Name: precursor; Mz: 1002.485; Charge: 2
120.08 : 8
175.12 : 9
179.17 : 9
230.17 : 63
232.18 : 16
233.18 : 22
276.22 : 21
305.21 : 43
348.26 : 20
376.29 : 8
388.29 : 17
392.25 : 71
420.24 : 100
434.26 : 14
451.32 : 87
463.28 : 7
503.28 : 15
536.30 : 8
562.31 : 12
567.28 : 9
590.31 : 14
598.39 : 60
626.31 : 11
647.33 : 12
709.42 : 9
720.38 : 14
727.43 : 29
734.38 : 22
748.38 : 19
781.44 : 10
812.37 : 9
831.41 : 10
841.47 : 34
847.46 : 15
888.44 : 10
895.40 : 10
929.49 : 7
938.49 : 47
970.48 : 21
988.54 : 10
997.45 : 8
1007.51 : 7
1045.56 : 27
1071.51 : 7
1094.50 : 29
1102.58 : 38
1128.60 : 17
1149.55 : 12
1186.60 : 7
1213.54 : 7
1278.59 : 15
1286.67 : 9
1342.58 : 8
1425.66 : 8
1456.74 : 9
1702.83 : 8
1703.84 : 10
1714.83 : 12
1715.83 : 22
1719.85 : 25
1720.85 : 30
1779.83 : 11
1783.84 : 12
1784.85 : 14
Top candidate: [TMTpro]-DM[Oxidation]SGTM[Oxidation]GFNEFK[TMTpro]
P(correct): 99%
Other possibilities: none in contention
Chemical formula: C74[13C]14H136N16[15N]4O28S2 | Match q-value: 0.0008 | Protein's organism: Homo sapiens | Residues whose order the peaks leave open: S3-G4
Ions assigned:
120.08,immonium F
305.21,whole tag
392.25,a1
420.24,b1
451.32,y1
503.28,b2-CH4SO
567.28,b2
590.31,b3-CH4SO
598.39,y2
626.31,a3
647.33,y8++
709.42,y3-H2O
727.43,y3
748.38,b5-CH4SO
812.37,b5
841.47,y4
970.48,p-CH4SO++
988.54,y5
1045.56,y6
1128.60,y7-CH4SO
1213.54,b9-CH4SO
1286.67,y9-CH4SO
1342.58,b10-CH4SO

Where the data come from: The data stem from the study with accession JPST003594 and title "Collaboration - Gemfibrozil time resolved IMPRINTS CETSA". The analysed material came from Homo sapiens. PC3 cells treated with gemfibrozil or DMSO, heat-challenged at several temperatures, soluble proteins digested, TMT16 labelled and pooled per temperature, fractionated offline, analysed on a Q Exactive. Experimental condition: strain: PC3; fraction: 7. Proteins were digested with trypsin. The instrument was Q Exactive, and the fragmentation method was HCD.